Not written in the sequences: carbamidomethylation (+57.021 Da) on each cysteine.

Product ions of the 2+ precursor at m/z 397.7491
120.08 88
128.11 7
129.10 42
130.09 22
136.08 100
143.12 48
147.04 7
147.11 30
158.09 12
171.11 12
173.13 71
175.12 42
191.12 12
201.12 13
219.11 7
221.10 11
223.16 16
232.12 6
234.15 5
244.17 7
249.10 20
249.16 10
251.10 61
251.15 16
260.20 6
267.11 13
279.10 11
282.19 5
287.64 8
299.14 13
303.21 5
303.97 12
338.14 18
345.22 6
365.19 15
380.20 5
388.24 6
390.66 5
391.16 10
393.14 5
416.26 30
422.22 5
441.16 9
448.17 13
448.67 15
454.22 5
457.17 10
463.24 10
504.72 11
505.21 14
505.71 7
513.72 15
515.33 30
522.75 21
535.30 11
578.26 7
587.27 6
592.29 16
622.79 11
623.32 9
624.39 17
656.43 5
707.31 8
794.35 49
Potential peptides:
- GINHLLK | 50%
Fragment annotation:
143.12: a2
129.10: y1-H2O
147.11: y1
130.09: y1-NH3
624.39: y5
171.11: b2
535.30: b5
260.20: y2
422.22: b4

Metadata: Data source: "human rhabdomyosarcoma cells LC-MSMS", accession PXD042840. The analysed material came from Homo sapiens. Sample conditions: run type: blank. Proteolytic enzyme: trypsin. Acquisition: HCD on Q Exactive HF.